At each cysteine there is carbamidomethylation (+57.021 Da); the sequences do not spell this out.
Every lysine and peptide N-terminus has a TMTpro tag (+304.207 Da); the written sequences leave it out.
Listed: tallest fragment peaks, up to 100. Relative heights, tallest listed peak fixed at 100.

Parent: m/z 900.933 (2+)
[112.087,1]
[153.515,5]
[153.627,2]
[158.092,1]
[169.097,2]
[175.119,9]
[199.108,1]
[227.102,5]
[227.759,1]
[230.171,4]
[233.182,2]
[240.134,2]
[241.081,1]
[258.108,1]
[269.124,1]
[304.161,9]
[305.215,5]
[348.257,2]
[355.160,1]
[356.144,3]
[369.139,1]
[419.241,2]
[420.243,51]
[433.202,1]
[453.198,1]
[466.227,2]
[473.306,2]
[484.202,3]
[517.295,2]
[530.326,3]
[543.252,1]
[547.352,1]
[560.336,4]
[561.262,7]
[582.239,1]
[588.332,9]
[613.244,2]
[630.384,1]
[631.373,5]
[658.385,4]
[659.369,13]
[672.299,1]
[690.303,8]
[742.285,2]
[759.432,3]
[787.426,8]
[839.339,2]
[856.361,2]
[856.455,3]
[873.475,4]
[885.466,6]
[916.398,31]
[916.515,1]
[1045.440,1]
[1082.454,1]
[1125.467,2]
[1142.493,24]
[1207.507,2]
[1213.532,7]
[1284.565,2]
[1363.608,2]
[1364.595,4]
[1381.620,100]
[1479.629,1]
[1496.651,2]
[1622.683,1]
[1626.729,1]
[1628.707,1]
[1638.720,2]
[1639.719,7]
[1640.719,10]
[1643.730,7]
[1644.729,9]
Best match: DPAAPEPEEQEER
Estimated probability: 99%
Calculated monoisotopic mass: 1799.8498 Da
Matched intensity: 77%
Backbone bonds with an ion: 11 of 12
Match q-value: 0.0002
Protein: Ubiquitin-conjugating enzyme E2 E3 (UBE2E3, Q969T4)
Residues: 26-38
Protein's organism: Homo sapiens
Ion assignments:
112.087  R-17 immonium
158.092  y1-17
169.097  int. PA
175.119  y1
199.108  int. PE-28
227.102  int. PE
240.134  int. PAA
258.108  int. EQ
304.161  y2
305.215  tag ion
356.144  int. EPE
420.243  b1
433.202  y3
453.198  int. PEPE
466.227  int. PAAPE
484.202  int. PEEQ
517.295  b2
543.252  y4-18
560.336  a3
561.262  y4
582.239  int. PEPEE
588.332  b3
613.244  int. PEEQE
631.373  a4
659.369  b4
672.299  y5-18
690.303  y5
742.285  int. PEEQEE
885.466  b6
916.398  y7
1045.440  y8
1125.467  y9-17
1142.493  y9
1213.532  y10
1284.565  y11
1363.608  y12-18
1364.595  y12-17
1381.620  y12
1626.729  b12

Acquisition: The sample is from Homo sapiens. Recorded for this sample: material: cells. Protein digestion was performed with trypsin. Tandem mass spectra were obtained by HCD.